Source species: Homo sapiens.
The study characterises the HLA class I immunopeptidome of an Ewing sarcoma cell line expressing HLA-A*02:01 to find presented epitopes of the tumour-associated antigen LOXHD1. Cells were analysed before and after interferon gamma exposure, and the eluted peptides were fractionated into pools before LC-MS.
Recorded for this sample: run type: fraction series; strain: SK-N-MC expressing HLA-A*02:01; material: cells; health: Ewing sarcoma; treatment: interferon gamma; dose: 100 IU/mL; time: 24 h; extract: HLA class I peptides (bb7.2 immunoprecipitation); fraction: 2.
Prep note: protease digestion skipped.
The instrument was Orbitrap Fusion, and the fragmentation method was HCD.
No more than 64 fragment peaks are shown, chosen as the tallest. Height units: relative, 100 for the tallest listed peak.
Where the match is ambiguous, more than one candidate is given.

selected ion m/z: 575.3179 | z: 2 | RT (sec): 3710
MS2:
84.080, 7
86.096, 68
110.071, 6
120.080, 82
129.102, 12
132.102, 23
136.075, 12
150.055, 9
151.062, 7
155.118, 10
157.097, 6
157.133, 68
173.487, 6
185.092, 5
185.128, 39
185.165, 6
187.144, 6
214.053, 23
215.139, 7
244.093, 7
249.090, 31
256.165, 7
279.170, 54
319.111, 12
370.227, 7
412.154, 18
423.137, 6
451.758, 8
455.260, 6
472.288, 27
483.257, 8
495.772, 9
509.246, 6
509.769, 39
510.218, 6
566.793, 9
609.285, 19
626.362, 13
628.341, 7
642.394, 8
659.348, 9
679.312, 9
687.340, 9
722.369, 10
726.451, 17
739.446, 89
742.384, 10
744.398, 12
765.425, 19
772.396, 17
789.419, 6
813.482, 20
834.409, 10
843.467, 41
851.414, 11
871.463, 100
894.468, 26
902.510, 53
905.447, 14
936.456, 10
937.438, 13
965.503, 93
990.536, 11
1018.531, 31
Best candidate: ALAESRGSVFL (near certain)
Mods: none | Chemical formula: C51H84N14O16 | Monoisotopic mass: 1148.6190 Da | Precursor mass error: +2.0 ppm | Explained intensity: 55% | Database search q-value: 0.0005 | Source protein: TBC1 domain family member 16 (TBC1D16, Q8TBP0) | Location: 245-255 | Taxon: Homo sapiens | Measured neutral mass: 1148.621 Da | Order not shown by the fragments: A1-L2, S5-R6, G7-S8
Marked peaks: Imm-L/I (86.10) | Imm-F (120.08) | y1 (132.10) | a2 (157.13) | b2 (185.13) | b3 (256.17) | y2 (279.17) | y9^2+ (483.26) | b10^2+ (509.77) | b6 (628.34) | a8 (744.40) | y7 (765.43) | b8 (772.40) | a9 (843.47) | b9 (871.46) | y8 (894.47) | y9 (965.50) | a10 (990.54) | b10 (1018.53)
Probable second peptide in the scan: TM[+15.9949]YPGLPSRL/2 at m/z 575.80, with b2 (249.09) | b3 (412.15) | y4 (472.29) | y6 (642.39) | b6 (679.31) | y7 (739.45) | y8 (902.51)